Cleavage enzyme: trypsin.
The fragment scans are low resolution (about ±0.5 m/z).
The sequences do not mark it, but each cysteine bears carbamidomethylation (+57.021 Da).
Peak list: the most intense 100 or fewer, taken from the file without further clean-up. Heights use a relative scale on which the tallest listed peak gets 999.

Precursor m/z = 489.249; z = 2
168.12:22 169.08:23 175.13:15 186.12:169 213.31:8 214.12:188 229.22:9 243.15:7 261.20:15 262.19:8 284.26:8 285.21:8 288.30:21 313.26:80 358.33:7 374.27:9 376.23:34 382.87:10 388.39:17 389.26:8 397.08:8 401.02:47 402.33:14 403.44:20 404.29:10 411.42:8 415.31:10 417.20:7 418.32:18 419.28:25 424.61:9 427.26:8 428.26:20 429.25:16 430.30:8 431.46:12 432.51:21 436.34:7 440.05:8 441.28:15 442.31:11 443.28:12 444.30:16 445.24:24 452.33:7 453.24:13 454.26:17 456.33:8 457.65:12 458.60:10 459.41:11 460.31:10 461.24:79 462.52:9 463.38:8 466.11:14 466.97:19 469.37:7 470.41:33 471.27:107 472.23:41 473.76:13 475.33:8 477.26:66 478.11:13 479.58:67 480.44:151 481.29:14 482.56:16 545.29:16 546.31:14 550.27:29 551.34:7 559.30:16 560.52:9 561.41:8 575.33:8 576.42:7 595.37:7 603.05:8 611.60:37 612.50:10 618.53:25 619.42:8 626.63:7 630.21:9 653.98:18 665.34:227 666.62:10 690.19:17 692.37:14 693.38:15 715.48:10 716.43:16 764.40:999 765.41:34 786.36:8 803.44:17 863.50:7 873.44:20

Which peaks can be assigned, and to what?
m/z 288.30: y2
m/z 419.28: y3
m/z 550.27: y4
m/z 665.34: y5
m/z 764.40: y6
m/z 214.12: b2
m/z 313.26: b3
m/z 428.26: b4
m/z 186.12: a2
m/z 480.44: precursor-H2O++
m/z 551.34: y4 M+1
m/z 765.41: y6 M+1

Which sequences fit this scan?
NVVDMMLR
Confidence in the match: 0.99
Other contenders: none close